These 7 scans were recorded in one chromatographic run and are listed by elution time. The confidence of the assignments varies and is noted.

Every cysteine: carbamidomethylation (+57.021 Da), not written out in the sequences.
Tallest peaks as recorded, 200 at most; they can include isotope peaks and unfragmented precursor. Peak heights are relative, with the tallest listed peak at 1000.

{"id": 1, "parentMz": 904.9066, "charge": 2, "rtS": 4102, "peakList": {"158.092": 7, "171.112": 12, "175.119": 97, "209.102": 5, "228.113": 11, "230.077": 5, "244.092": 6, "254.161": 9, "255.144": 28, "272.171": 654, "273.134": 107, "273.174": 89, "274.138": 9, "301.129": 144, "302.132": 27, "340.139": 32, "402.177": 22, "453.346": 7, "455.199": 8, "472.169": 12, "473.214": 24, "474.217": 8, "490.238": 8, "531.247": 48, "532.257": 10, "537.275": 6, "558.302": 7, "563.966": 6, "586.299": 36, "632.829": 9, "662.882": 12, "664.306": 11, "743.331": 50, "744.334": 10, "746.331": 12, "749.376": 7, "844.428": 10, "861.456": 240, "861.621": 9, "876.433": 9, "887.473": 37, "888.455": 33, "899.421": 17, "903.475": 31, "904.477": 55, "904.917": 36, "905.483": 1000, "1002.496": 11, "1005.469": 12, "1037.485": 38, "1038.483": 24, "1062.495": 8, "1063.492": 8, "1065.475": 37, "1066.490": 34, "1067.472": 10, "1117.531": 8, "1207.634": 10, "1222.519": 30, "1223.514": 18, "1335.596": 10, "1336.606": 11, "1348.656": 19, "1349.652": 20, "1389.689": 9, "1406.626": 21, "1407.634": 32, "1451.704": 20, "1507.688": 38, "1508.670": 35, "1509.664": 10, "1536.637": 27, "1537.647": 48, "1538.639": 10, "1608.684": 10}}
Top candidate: HYTALCYGVPDGSDPR picked at isotope +1, 0.99
Backbone bonds with an ion: 10 of 15; Organism: Ruegeria pomeroyi
Marked peaks: y1 = 175.12, y2 = 272.17, y5 = 531.25, y7 = 743.33, y9 = 899.42, y10 = 1062.50, y11 = 1222.52, y12 = 1335.60, y13 = 1406.63, y14 = 1507.69, b2 = 301.13, b3 = 402.18, b4 = 473.21, b5 = 586.30, b6 = 746.33, b9 = 1065.48, b14 = 1536.64, y1-NH3 = 158.09, y2-H2O = 254.16, y2-NH3 = 255.14, b4-H2O = 455.20, a2 = 273.13, a5 = 558.30, a9 = 1037.49, internal PDGSD = 472.17, y2 13C = 273.17, a2 13C = 274.14, b2 13C = 302.13, b4 13C = 474.22, y7 13C = 744.33, a9 13C = 1038.48, y10 13C = 1063.49, y11 13C = 1223.51, y12 13C = 1336.61, y13 13C = 1407.63, b14 13C = 1537.65, b14 13C2 = 1538.64

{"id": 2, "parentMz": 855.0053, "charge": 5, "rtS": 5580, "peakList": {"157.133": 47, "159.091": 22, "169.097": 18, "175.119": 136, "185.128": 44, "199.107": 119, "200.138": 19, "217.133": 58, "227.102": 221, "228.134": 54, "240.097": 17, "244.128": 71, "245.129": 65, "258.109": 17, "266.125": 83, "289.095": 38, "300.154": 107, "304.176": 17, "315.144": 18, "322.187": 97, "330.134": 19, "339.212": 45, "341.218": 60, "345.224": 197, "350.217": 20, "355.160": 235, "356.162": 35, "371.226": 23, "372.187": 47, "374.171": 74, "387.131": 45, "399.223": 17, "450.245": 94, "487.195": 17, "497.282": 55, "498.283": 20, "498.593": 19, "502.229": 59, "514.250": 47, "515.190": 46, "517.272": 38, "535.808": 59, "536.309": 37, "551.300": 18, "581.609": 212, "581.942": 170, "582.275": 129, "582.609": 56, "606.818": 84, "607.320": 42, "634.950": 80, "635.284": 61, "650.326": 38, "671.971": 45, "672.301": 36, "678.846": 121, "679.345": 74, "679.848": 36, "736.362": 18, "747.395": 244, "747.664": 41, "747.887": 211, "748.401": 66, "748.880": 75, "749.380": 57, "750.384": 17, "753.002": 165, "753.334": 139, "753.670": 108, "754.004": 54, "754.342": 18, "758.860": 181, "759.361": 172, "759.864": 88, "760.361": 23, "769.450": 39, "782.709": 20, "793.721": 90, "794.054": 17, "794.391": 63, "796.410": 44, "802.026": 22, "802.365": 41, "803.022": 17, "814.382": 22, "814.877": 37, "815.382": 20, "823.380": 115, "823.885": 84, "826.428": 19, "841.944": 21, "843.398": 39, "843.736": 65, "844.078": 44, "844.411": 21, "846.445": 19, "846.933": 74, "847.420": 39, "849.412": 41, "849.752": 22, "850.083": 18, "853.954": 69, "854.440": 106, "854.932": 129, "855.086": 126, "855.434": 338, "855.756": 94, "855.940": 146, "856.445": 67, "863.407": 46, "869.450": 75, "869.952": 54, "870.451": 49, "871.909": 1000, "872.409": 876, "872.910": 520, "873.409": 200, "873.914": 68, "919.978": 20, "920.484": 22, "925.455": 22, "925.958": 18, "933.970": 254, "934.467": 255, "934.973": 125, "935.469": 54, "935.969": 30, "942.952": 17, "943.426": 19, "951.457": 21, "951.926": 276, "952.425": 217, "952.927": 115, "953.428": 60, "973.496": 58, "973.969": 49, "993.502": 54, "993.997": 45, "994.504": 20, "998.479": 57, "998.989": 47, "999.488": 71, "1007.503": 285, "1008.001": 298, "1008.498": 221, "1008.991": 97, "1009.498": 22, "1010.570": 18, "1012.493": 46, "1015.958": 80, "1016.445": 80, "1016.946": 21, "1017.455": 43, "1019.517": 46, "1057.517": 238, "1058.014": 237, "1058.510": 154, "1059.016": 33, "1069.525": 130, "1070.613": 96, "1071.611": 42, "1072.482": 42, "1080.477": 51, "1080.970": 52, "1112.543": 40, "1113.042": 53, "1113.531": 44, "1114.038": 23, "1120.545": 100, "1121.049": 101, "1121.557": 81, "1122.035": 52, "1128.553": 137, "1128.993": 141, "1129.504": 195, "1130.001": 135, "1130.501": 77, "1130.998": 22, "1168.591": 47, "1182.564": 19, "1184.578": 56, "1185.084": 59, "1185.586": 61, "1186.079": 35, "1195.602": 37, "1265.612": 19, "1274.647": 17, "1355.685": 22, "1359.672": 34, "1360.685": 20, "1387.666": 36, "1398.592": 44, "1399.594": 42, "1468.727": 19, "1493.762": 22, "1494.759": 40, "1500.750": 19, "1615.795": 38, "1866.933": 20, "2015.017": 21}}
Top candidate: IADVDLNKRPEGANPFEFPEQCPECGSPAIREEGDAVR picked at isotope +1, 0.99
Backbone bonds with an ion: 19 of 37; Organism: Ruegeria pomeroyi
Marked peaks: y1 = 175.12, y3 = 345.22, y5 = 517.27, y11++ = 606.82, y13++ = 678.85, y14++ = 758.86, y15++ = 823.38, y16++ = 871.91, y16+++ = 581.61, y17++ = 951.93, y17+++ = 634.95, y18++ = 1015.96, y19++ = 1080.48, y20++ = 1128.99, y20+++ = 753.00, y21+++ = 802.03, b2 = 185.13, b3 = 300.15, b4 = 399.22, b5 = 514.25, b14 = 1493.76, b14++ = 747.40, b14+++ = 498.59, b16++ = 869.45, b17 = 1866.93, b17++ = 933.97, b18++ = 1007.50, b20++ = 1120.55, b21++ = 1184.58, b22+++ = 843.40, y6-NH3++ = 315.14, y11-NH3 = 1195.60, y15-H2O++ = 814.38, y15-NH3++ = 814.88, b17-NH3++ = 925.46, a2 = 157.13, a4 = 371.23, internal PA = 169.10, internal PE-CO = 199.11, internal LN-CO = 200.14, internal PF-CO = 217.13, internal PE = 227.10, internal LN = 228.13, internal EQ-H2O = 240.10, internal PF = 245.13, internal EQ = 258.11, internal QC = 289.10, internal PEQ = 355.16, internal PFE-H2O = 356.16, internal PFE = 374.17, internal CPE = 387.13, internal FPEQ = 502.23, internal PEQC = 515.19, y16+++ 13C = 581.94, y16+++ 13C2 = 582.28, y16+++ 13C3 = 582.61, y11++ 13C = 607.32, y17+++ 13C = 635.28, y13++ 13C = 679.35, y13++ 13C2 = 679.85, y20+++ 13C = 753.33, y20+++ 13C2 = 753.67, y20+++ 13C3 = 754.00, y14++ 13C = 759.36, y14++ 13C2 = 759.86, y14++ 13C3 = 760.36, y21+++ 13C = 802.37, y15-NH3++ 13C = 815.38, y15++ 13C = 823.89, b22+++ 13C = 843.74, b22+++ 13C2 = 844.08, b22+++ 13C3 = 844.41, b16++ 13C = 869.95, b16++ 13C2 = 870.45, y16++ 13C = 872.41, y16++ 13C2 = 872.91, y16++ 13C3 = 873.41, b17-NH3++ 13C = 925.96, b17++ 13C = 934.47, b17++ 13C2 = 934.97, b17++ 13C3 = 935.47, y17++ 13C = 952.43, y17++ 13C2 = 952.93, y17++ 13C3 = 953.43, b18++ 13C = 1008.00, b18++ 13C2 = 1008.50, b18++ 13C3 = 1008.99, y19++ 13C = 1080.97, b20++ 13C = 1121.05, b20++ 13C2 = 1121.56, y20++ 13C = 1129.50, y20++ 13C2 = 1130.00, y20++ 13C3 = 1130.50, b21++ 13C = 1185.08, b21++ 13C2 = 1185.59, b21++ 13C3 = 1186.08, b14 13C = 1494.76

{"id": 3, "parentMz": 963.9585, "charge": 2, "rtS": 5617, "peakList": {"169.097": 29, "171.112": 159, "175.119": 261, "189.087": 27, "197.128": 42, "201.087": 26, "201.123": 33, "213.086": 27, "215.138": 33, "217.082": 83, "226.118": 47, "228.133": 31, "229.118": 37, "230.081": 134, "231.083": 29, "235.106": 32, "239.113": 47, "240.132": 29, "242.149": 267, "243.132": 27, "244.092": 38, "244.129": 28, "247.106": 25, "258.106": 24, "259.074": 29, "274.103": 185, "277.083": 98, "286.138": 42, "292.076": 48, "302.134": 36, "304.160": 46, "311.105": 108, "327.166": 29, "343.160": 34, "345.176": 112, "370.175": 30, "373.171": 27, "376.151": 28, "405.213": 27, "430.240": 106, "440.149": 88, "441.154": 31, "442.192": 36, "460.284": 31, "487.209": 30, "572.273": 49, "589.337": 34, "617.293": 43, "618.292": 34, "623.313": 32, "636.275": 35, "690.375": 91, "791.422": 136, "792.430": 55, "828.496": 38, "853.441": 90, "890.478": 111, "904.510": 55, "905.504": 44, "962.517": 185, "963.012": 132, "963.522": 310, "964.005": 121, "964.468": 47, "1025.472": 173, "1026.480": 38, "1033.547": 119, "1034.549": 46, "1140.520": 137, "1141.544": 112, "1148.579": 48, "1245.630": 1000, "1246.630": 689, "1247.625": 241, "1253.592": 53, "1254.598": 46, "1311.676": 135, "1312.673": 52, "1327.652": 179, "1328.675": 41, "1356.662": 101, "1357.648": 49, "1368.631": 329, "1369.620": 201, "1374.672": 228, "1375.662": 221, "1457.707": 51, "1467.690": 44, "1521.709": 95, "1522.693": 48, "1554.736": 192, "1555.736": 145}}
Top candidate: GLAYM(+15.99)EPDELTTTALER picked at isotope +1, 0.99
Backbone bonds with an ion: 13 of 16; Organism: Ruegeria pomeroyi
Marked peaks: y1 = 175.12, y2 = 304.16, y5 = 589.34, y6 = 690.38, y7 = 791.42, y8 = 904.51, y9 = 1033.55, y10 = 1148.58, y11 = 1245.63, y11++ = 623.31, y12 = 1374.67, y13 = 1521.71, b2 = 171.11, b3 = 242.15, b4 = 405.21, y12-H2O = 1356.66, y12-NH3 = 1357.65, y13-CH4SO = 1457.71, b6-CH4SO = 617.29, internal LT-H2O = 197.13, internal PD = 213.09, internal LT = 215.14, internal AY = 235.11, internal EL = 243.13, internal M(+15.99)E-H2O = 259.07, internal M(+15.99)E = 277.08, internal YM(+15.99) = 311.11, internal YM(+15.99)E = 440.15, internal YM(+15.99)E 13C = 441.15, b6-CH4SO 13C = 618.29, y7 13C = 792.43, y9 13C = 1034.55, y11 13C = 1246.63, y11 13C2 = 1247.63

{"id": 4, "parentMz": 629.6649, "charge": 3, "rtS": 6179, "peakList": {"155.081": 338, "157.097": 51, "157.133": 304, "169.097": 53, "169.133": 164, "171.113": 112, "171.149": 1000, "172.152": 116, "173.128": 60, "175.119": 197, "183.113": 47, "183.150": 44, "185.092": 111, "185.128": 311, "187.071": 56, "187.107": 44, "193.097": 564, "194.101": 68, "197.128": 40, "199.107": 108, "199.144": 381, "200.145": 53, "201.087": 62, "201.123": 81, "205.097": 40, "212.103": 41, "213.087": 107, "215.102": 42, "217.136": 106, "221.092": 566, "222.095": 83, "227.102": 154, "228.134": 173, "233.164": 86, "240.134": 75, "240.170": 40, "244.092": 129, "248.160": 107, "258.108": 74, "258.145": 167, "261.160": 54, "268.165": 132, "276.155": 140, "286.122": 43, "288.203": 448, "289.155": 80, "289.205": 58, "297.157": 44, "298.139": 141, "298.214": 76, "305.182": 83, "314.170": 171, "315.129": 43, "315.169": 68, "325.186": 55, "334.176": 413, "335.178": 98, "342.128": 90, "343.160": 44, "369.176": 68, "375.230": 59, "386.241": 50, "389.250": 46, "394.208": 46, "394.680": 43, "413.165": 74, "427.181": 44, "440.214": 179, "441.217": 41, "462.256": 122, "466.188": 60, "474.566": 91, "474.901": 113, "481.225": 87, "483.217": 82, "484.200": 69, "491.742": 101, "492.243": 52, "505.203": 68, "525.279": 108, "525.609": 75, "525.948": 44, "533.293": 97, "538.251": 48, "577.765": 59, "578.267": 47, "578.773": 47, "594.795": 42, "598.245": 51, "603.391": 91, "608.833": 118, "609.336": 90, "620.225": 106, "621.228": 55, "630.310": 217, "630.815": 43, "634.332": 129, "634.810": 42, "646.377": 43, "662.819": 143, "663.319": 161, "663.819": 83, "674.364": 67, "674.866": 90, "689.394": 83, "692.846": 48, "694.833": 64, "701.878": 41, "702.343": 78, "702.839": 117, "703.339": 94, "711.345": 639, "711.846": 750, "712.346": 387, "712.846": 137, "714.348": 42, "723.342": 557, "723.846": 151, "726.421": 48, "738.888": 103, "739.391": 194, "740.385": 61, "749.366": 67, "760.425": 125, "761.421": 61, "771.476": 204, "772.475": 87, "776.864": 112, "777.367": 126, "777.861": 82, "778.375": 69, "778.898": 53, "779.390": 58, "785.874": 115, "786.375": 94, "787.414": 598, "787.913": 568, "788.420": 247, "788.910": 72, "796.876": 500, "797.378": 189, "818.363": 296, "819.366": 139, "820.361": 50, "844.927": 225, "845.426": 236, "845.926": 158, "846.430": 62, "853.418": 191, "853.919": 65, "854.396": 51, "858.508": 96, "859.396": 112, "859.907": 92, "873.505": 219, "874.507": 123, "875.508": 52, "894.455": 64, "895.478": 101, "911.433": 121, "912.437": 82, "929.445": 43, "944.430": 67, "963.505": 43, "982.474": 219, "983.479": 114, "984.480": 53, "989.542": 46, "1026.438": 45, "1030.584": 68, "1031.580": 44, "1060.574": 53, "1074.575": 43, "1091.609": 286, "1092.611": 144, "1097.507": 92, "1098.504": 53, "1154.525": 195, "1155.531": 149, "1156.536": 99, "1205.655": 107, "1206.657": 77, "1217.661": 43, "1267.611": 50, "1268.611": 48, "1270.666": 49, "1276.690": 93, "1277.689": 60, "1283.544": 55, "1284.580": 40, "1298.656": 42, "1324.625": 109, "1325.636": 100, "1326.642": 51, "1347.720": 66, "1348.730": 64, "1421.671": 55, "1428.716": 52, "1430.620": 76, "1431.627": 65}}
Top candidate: unassigned

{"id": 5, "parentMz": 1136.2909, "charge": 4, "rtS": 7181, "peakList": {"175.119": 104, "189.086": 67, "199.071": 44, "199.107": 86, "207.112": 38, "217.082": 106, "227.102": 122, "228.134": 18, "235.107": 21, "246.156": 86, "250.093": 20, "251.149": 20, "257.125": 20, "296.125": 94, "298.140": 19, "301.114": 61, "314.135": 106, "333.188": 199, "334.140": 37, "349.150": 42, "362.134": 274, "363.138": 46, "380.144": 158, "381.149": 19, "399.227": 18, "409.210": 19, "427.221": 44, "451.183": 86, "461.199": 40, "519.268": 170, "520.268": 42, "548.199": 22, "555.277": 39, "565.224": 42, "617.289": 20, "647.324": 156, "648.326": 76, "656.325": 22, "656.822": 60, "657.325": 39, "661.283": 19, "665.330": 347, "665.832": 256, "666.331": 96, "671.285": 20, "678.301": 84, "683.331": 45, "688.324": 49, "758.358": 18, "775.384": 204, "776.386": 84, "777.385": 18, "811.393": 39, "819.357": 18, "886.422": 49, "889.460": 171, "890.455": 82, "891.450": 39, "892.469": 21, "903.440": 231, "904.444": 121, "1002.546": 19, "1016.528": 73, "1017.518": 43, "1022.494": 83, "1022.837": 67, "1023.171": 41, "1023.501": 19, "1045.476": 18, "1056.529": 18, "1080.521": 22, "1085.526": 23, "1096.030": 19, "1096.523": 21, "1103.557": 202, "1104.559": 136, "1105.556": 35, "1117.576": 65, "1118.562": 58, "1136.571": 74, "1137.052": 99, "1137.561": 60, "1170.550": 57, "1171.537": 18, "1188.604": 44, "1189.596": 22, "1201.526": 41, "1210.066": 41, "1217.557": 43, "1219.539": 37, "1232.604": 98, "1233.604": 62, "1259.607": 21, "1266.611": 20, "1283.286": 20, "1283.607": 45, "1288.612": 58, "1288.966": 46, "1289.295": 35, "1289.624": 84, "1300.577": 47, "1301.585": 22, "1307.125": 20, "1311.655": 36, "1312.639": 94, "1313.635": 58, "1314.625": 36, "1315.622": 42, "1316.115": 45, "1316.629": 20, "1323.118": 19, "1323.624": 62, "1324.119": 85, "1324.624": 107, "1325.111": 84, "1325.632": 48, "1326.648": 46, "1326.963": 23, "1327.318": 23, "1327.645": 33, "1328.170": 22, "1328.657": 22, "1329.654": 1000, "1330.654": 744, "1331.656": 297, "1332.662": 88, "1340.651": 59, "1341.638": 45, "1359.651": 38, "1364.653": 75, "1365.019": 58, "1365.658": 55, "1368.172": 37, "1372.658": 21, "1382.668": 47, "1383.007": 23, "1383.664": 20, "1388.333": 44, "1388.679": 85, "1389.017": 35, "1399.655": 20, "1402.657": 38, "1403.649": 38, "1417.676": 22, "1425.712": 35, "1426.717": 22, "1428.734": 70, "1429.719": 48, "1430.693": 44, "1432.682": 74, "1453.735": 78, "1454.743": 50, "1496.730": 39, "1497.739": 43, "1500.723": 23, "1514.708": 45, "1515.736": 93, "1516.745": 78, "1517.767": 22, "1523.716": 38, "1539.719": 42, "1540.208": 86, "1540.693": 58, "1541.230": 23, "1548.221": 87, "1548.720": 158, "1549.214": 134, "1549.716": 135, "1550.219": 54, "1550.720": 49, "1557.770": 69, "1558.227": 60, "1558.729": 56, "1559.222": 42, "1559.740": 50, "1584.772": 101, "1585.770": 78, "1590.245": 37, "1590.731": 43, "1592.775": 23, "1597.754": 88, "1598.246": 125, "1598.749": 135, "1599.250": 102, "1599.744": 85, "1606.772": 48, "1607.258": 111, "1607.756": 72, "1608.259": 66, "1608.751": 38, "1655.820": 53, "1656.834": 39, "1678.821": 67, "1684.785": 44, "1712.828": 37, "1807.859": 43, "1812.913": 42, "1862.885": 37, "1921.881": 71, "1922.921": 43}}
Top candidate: DTYANLNNGVLHLANQGVTIN(+0.98)EMHNEYSVPESLQQQWSAR, 0.45 / DTYANLNNGVLHLANQGVTINEMHN(+0.98)EYSVPESLQQQWSAR, 0.20 / DTYANLNN(+0.98)GVLHLANQGVTINEMHNEYSVPESLQQQWSAR, 0.15 / DTYANLNNGVLHLAN(+0.98)QGVTINEMHNEYSVPESLQQQWSAR, 0.05
Positional isomers that this scan does not fully resolve.
Organism: Ruegeria pomeroyi
Marked peaks (first sequence): y1 = 175.12, y2 = 246.16, y3 = 333.19, y4 = 519.27, y5 = 647.32, y6 = 775.38, y7 = 903.44, y8 = 1016.53, y9 = 1103.56, y10 = 1232.60, y11 = 1329.65, y11++ = 665.33, y12 = 1428.73, y13 = 1515.74, y14 = 1678.82, y15 = 1807.86, y16 = 1921.88, y20++ = 1217.56, y24++ = 1402.66, y26++ = 1523.72, y34+++ = 1288.97, y36+++ = 1364.65, y37+++ = 1388.33, b2 = 217.08, b3 = 380.14, b4 = 451.18, b5 = 565.22, b6 = 678.30, b12 = 1312.64, b12++ = 656.82, b13 = 1425.71, b14 = 1496.73, b25++ = 1368.17, b26++ = 1432.68, b29++ = 1607.26, y6-NH3 = 758.36, y7-NH3 = 886.42, y11-H2O = 1311.66, y11-H2O++ = 656.33, y13-H2O = 1497.74, y22-H2O++ = 1315.62, y26-H2O++ = 1514.71, y28-H2O++ = 1606.77, b2-H2O = 199.07, b3-H2O = 362.13, b5-NH3 = 548.20, b6-NH3 = 661.28, b10-NH3 = 1045.48, b15-H2O = 1592.78, b25-NH3++ = 1359.65, a2 = 189.09, internal PE-CO = 199.11, internal YA-CO = 207.11, internal PE = 227.10, internal NL = 228.13, internal YA = 235.11, internal LH = 251.15, internal QQ = 257.13, internal PES-H2O = 296.13, internal PES = 314.14, internal YAN = 349.15, internal HNE = 381.15, internal PESL = 427.22, internal PESLQ = 555.28, b3-H2O 13C = 363.14, y4 13C = 520.27, y5 13C = 648.33, b12++ 13C = 657.33, y11++ 13C = 665.83, y11++ 13C2 = 666.33, y6 13C = 776.39, y6 13C2 = 777.39, y7 13C = 904.44, y9 13C = 1104.56, y9 13C2 = 1105.56, y10 13C = 1233.60, y34+++ 13C = 1289.30, y34+++ 13C2 = 1289.62, b12 13C = 1313.64, y22-H2O++ 13C = 1316.12, y11 13C = 1330.65, y11 13C2 = 1331.66, y11 13C3 = 1332.66, y37+++ 13C = 1388.68, y37+++ 13C2 = 1389.02, b13 13C = 1426.72, y13 13C = 1516.75, b29++ 13C = 1607.76, b29++ 13C2 = 1608.26, b29++ 13C3 = 1608.75

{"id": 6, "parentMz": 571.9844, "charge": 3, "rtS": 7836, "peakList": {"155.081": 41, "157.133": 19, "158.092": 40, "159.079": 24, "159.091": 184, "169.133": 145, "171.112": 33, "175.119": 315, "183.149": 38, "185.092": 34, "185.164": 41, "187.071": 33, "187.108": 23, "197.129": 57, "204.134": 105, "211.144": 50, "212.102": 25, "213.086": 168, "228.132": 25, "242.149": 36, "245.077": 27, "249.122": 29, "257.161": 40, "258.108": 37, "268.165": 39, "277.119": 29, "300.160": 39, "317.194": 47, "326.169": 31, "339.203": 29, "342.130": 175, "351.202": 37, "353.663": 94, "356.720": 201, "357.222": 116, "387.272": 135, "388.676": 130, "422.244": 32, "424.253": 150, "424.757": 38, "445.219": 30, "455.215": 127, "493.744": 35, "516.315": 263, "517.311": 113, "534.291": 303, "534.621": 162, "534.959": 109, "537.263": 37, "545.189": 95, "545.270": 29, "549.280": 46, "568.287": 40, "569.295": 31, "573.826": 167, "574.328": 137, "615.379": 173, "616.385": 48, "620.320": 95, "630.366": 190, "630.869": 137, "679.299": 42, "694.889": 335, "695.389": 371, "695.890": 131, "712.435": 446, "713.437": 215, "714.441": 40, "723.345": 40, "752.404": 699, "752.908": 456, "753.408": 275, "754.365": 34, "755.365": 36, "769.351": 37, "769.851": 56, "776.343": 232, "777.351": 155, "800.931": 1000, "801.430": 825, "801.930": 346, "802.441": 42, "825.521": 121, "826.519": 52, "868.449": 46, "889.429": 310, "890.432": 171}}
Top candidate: IPDEILADIPVELVR with a sodium ion in place of a proton (+21.982 Da); the site is not settled, 0.90
Organism: Ruegeria pomeroyi
Marked peaks: y1 = 175.12, y3 = 387.27, y4 = 516.32, y5 = 615.38, y6 = 712.44, y6++ = 356.72, y7 = 825.52, y10++ = 573.83, y11++ = 630.37, y12++ = 694.89, y14++ = 800.93, y14+++ = 534.29, b2 = 211.14, b3 = 326.17, b4 = 455.22, b5 = 568.29, b8 = 889.43, y1-NH3 = 158.09, y2-NH3 = 257.16, a2 = 183.15, internal PV-CO = 169.13, internal PD-CO = 185.09, internal PV = 197.13, internal PD = 213.09, internal DE = 245.08, internal PDE = 342.13, y6++ 13C = 357.22, y14+++ 13C = 534.62, y14+++ 13C2 = 534.96, b5 13C = 569.30, y10++ 13C = 574.33, y5 13C = 616.39, y11++ 13C = 630.87, y12++ 13C = 695.39, y12++ 13C2 = 695.89, y6 13C = 713.44, y6 13C2 = 714.44, y14++ 13C = 801.43, y14++ 13C2 = 801.93, y7 13C = 826.52, b8 13C = 890.43

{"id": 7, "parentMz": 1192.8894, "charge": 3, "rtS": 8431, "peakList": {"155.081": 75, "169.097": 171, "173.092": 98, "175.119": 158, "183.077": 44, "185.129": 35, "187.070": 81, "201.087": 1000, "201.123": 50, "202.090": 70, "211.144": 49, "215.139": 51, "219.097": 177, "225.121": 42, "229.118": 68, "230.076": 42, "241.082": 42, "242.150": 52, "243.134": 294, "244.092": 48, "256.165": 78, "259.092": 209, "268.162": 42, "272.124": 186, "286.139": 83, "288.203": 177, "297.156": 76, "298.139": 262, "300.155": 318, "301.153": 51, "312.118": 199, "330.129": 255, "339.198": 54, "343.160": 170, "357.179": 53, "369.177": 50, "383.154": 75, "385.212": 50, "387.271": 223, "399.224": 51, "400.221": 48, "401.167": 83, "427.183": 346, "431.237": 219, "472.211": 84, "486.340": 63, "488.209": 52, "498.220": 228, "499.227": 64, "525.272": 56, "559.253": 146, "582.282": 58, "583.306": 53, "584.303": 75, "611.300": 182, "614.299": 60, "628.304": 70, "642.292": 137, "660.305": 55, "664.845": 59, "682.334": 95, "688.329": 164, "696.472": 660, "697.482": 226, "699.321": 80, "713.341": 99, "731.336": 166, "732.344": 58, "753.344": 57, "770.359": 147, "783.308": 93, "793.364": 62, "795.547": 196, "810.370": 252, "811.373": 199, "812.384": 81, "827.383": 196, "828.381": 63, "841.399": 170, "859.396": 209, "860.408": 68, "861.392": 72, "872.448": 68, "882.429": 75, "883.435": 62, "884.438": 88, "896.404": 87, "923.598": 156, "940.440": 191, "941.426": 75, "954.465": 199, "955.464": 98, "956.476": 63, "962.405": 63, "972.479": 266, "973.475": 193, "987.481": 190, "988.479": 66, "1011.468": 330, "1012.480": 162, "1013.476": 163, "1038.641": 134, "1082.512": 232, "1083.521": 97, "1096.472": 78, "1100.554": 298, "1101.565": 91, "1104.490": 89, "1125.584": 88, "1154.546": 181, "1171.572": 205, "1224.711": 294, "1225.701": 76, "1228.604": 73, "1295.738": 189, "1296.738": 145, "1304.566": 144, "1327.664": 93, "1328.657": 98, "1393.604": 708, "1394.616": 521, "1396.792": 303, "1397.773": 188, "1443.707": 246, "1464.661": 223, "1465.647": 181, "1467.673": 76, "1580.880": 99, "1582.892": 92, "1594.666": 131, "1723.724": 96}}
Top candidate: AALDGMTAQLGAAGVDLGELEEAPAEEALAEEAAAEA + a sodium ion in place of a proton (+21.982 Da) (site open), 0.40
Marked peaks: y2 = 241.08, y3 = 312.12, y4 = 383.15, y8 = 783.31, y9 = 896.40, y11 = 1096.47, y14 = 1393.60, y15 = 1464.66, b3 = 256.17, b6 = 559.25, b7 = 660.31, b8 = 731.34, b9 = 859.40, b10 = 972.48, b12 = 1100.55, b13 = 1171.57, b14 = 1228.60, b15 = 1327.66, b7-H2O = 642.29, b8-H2O = 713.34, b9-H2O = 841.40, b10-H2O = 954.47, b12-H2O = 1082.51, b13-NH3 = 1154.55, internal LGA = 242.15, internal GVD = 272.12, internal LDG = 286.14, internal EAP = 298.14, internal ALD = 300.16, internal EEA = 330.13, internal AGVD = 343.16, internal ALDG = 357.18, internal EAPA = 369.18, internal AEEA = 401.17, internal EEAP = 427.18, internal PAEEA = 498.22, internal PAEEAL = 611.30, internal PAEEA 13C = 499.23, b8 13C = 732.34, b10-H2O 13C = 955.46, b10 13C = 973.48, b12-H2O 13C = 1083.52, b12 13C = 1101.57, b15 13C = 1328.66, y14 13C = 1394.62

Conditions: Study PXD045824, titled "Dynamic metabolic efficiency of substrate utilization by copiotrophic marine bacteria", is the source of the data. Species in the dataset: Alteromonas macleodii and Ruegeria pomeroyi DSS-3. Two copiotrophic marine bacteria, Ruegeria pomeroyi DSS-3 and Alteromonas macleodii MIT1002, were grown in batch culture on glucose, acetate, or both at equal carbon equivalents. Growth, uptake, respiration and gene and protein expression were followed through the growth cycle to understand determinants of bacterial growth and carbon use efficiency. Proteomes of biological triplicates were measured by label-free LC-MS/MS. The sample: strain: DSS-3; material: cells; medium: acetate. Proteins were subjected to digestion with trypsin. The mass spectrometer was Orbitrap Fusion.